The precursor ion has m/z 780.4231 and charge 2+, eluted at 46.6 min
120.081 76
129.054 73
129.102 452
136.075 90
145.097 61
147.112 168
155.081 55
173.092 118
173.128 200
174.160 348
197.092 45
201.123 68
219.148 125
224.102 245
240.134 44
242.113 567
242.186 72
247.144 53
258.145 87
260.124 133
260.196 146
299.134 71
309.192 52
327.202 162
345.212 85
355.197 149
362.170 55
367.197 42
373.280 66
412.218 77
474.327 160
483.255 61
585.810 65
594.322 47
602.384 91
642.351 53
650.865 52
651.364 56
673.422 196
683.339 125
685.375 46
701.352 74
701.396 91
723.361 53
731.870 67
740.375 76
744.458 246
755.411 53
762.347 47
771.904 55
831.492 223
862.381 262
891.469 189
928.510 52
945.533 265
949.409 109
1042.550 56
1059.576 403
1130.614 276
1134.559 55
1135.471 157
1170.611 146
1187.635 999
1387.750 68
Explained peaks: {"y1": 147.112, "y2": 260.196, "y3": 373.280, "y4": 474.327, "y5": 602.384, "y6": 673.422, "y7": 744.458, "y8": 831.492, "y9": 945.533, "y10": 1059.576, "y11": 1130.614, "y12": 1187.635, "y12 2+": 594.322, "y13 2+": 650.865, "y14": 1387.750, "b2": 173.092, "b3": 260.124, "y1-H2O": 129.102, "y2-H2O": 242.186, "y9-NH3": 928.510, "y10-NH3": 1042.550, "y12-NH3": 1170.611, "y12-NH3 2+": 585.810, "y13-NH3 2+": 642.351, "y14-H2O 2+": 685.375, "b2-H2O": 155.081, "b3-H2O": 242.113, "b4-H2O": 355.197, "b5-H2O": 412.218, "b6-H2O": 483.255, "a2": 145.097, "p-NH3 2+": 771.904, "SI-CO internal": 173.128, "SI internal": 201.123, "SIG-H2O internal": 240.134, "SIG internal": 258.145, "y13 2+ 13C": 651.364}
Potential peptides:
1) ATSIGANNSAAQTLLK, high, 99%
PTMs: none
Formula: C65H114N20O24
Calculated monoisotopic mass: 1558.8315 Da
Share of listed intensity explained: 68%
Bonds covered: 14 of 15
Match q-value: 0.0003
From protein: Proteasome subunit alpha type (PRE9, Q5AEB8)
Protein positions: 161-176
Species: Candida albicans
Measured neutral mass: 1558.832 Da
Order not shown by the fragments: A1-T2

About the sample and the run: Sample source (organism): Candida albicans. Digested with trypsin. The peptides were measured on Q Exactive HF.